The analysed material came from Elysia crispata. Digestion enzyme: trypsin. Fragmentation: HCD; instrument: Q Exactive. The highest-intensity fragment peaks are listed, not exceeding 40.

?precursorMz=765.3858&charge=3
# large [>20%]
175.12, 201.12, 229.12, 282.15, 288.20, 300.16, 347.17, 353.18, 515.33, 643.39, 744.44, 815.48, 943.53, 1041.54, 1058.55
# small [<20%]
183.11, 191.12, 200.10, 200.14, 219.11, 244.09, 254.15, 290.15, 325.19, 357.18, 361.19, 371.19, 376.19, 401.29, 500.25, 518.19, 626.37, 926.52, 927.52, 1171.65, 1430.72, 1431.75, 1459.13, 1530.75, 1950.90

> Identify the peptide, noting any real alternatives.
EVAAFAQFGSDLDQATQNLLR
Chance of being right: 99%

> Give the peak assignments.
y1 at 175.12 | y2 at 288.20 | y3 at 401.29 | y4 at 515.33 | y5 at 643.39 | y6 at 744.44 | y7 at 815.48 | y8 at 943.53 | y9 at 1058.55 | y10 at 1171.65 | y13 at 1430.72 | b2 at 229.12 | b3 at 300.16 | b4 at 371.19 | y5-NH3 at 626.37 | y9-NH3 at 1041.54 | b3-H2O at 282.15 | b4-H2O at 353.18 | b5-H2O at 500.25 | a2 at 201.12 | internal AF-CO at 191.12 | internal AQ at 200.10 | internal AF at 219.11 | internal DQ at 244.09 | internal AAF at 290.15 | internal FAQ at 347.17 | internal LDQ at 357.18 | internal AAFA at 361.19

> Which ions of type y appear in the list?
y1, y2, y3, y4, y5, y6, y7, y8, y9, y10 and y13.